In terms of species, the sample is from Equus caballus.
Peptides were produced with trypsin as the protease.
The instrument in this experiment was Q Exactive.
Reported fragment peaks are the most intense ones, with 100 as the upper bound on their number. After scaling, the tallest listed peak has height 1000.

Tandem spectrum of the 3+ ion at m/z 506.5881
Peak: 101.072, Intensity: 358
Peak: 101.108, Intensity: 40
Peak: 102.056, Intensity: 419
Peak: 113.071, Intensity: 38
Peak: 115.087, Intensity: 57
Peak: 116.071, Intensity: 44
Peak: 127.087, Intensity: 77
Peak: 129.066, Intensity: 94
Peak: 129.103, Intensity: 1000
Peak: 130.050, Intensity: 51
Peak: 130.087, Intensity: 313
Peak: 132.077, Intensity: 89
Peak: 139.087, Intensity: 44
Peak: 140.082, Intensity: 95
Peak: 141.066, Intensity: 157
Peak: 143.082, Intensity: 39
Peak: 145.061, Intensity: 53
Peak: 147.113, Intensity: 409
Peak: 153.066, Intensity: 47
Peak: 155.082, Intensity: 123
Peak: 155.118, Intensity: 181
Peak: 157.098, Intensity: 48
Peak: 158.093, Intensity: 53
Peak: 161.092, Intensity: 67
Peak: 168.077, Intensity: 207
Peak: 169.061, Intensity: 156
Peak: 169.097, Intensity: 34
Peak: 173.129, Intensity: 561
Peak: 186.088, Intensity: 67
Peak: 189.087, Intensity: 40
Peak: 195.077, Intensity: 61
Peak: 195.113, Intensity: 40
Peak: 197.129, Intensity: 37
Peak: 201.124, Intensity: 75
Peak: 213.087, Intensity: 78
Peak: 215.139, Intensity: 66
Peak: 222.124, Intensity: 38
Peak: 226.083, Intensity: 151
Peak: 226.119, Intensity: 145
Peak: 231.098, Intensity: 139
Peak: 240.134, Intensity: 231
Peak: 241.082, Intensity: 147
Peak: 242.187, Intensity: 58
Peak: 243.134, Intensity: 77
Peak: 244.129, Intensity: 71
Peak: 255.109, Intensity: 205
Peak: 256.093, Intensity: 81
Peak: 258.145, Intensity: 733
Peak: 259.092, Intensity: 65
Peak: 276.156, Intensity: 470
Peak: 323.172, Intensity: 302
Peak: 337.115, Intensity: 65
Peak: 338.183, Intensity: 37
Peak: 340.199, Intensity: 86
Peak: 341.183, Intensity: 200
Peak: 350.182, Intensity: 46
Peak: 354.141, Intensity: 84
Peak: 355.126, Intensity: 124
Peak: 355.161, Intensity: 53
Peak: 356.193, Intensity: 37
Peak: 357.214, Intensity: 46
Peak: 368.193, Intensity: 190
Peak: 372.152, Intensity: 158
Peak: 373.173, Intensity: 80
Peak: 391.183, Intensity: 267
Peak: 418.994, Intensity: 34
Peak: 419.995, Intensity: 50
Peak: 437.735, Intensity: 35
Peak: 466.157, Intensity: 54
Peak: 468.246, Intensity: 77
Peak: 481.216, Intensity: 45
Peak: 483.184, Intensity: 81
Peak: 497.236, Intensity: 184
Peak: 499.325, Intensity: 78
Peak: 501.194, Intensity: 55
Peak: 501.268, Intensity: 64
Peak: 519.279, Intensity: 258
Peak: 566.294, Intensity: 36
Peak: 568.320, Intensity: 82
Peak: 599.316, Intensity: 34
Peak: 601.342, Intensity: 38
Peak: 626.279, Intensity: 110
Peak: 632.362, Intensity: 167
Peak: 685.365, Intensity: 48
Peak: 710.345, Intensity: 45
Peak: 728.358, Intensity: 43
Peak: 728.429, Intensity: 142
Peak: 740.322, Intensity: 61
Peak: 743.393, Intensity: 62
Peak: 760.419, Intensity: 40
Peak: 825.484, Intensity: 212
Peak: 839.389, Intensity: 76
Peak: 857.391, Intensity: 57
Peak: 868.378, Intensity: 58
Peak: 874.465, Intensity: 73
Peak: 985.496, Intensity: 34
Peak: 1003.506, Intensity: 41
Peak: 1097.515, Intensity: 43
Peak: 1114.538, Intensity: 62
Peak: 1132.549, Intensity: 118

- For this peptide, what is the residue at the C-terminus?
  Lysine (K)

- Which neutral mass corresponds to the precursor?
  1516.742 Da [(m/z − 1.00728) × 3].

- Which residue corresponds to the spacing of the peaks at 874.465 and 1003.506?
  They sit 129.041 apart, and that matches glutamate (E) (residue mass 129.043).

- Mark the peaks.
  129.103 is y1-H2O, 258.145 is y2-H2O, 276.156 is y2, 102.056 is E immonium, 147.113 is y1, 101.072 is a1, 130.087 is y1-NH3, 391.183 is y3, 519.279 is y4, 168.077 is b2-H2O, 255.109 is b3-H2O, 368.193 is b4-H2O, 497.236 is b5-H2O, 632.362 is y5, 372.152 is int(ENQ), 169.061 is b2-NH3, 1132.549 is y9, 626.279 is b6-H2O, 354.141 is int(ENQ-H2O), 256.093 is b3-NH3, 373.173 is y3-H2O, 874.465 is y7, 186.088 is b2, 501.268 is y4-H2O, 743.393 is y6-NH3, 1114.538 is y9-H2O, 740.322 is b7-H2O, 868.378 is b8-H2O, 501.194 is int(EENQ), 158.093 is a2, 357.214 is int(IKD), 1003.506 is y8, 760.419 is y6, 101.108 is K immonium, 356.193 is int(NQI), 437.735 is y7++, 985.496 is y8-H2O

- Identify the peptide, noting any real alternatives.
  QGSIEENQIKDEK
Conf.: 99%